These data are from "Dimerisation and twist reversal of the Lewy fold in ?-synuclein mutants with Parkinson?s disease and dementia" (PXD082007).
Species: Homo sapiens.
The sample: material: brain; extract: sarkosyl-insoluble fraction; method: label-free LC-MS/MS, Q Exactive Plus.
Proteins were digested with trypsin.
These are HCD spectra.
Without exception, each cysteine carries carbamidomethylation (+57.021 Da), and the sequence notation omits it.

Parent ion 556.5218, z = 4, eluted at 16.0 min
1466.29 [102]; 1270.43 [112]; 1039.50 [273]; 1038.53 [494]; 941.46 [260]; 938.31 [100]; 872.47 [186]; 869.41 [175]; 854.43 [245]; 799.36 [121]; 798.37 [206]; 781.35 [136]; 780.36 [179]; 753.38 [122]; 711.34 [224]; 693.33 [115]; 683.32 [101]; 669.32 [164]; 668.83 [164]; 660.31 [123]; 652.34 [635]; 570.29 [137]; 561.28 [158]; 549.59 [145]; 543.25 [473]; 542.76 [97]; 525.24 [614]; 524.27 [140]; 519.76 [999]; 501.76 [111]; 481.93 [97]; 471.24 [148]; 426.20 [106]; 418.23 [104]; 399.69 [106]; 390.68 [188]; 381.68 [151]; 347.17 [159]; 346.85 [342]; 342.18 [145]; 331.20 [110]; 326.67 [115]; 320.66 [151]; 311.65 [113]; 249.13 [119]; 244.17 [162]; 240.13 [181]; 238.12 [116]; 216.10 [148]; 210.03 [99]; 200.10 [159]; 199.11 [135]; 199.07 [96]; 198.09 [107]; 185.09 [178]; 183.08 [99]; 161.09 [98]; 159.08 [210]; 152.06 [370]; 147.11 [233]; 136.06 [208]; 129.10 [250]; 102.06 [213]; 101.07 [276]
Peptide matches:
1. EERQPASAQSTPSTTPHSSPK - confident
PTMs: none
Elemental formula: C91H147N29O36
Precursor error: +0.8 ppm
Share of listed intensity explained: 74%
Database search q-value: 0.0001
Protein: Putative monooxygenase p33MONOX (KIAA1191, Q96A73)
Taxon: Homo sapiens
Observed mass: 2222.058 Da
Order taken from the database: E1-Q4, Q9-S10, P16-H17
Identified fragments: immonium Q 101.07; a1 102.06; y1-H2O 129.10; y1 147.11; internal AS 159.08; internal PS 185.09; internal QS-H2O 198.09; internal TP 199.11; internal AQ 200.10; internal QS 216.10; y2 244.17; b5-H2O++ 311.65; b5++ 320.66; y6++ 326.67; y3 331.20; y10+++ 346.85; b6-H2O++ 347.17; b7-H2O++ 390.68; b7++ 399.69; y4 418.23; b8-H2O++ 426.20; y9++ 471.24; y10++ 519.76; b4-H2O 525.24; b10++ 542.76; b4 543.25; y11-H2O++ 561.28; y11++ 570.29; y6 652.34; y13-H2O++ 668.83; y13-NH3++ 669.32; b6-H2O 693.33; b6 711.34; y7 753.38; b7-H2O 780.36; b7-NH3 781.35; b7 798.37; y8 854.43; b8 869.41; y9 941.46; y10 1038.53